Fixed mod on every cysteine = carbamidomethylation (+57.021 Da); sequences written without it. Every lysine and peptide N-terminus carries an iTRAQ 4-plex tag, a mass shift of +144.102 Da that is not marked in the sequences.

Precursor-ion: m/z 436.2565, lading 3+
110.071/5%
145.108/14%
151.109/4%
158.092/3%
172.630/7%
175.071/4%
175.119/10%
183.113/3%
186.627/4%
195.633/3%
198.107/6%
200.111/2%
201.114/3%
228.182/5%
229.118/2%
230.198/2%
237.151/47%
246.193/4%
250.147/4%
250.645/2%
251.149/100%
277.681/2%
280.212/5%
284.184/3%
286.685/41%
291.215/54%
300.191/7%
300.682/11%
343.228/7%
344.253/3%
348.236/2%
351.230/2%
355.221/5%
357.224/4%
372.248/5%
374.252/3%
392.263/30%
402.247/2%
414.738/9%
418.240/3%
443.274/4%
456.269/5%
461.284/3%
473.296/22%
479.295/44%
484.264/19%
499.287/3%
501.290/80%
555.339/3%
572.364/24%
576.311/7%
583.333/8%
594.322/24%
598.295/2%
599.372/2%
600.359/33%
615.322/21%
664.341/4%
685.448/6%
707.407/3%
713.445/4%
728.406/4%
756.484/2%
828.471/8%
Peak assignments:
* 145.108 = cleaved tag
* 151.109 = b(1) 2+
* 186.627 = b(2) 2+
* 229.118 = int EV
* 251.149 = b(3) 2+
* 291.215 = y(1)
* 300.682 = b(4) 2+
* 344.253 = a(2)
* 355.221 = b(2)-NH3
* 357.224 = b(5) 2+
* 372.248 = b(2)
* 374.252 = y(2)-H2O
* 392.263 = y(2)
* 414.738 = b(6) 2+
* 461.284 = y(3)-H2O
* 473.296 = a(3)
* 479.295 = y(3)
* 484.264 = b(3)-NH3
* 501.290 = b(3)
* 572.364 = a(4)
* 576.311 = y(4)-H2O
* 583.333 = b(4)-NH3
* 594.322 = y(4)
* 600.359 = b(4)
* 685.448 = a(5)
* 707.407 = y(5)
* 713.445 = b(5)
* 828.471 = b(6)
Best hit: RAEVLDSTK, 99%
Molecular formula: C50[13C]6H99N15[15N]2O18; Bonds covered: 8 of 8; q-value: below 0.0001; Protein match: Cytochrome b-c1 complex subunit Rieske, mitochondrial (Uqcrfs1, Q9CR68); Organism: Mus musculus

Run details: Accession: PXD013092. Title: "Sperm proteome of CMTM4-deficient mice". The biological source of the sample is Mus musculus. Experimental condition: material: sperm; itraq mix: Cmtm4 knockout and wild type. The digestion used trypsin. Instrument for these spectra: Q Exactive.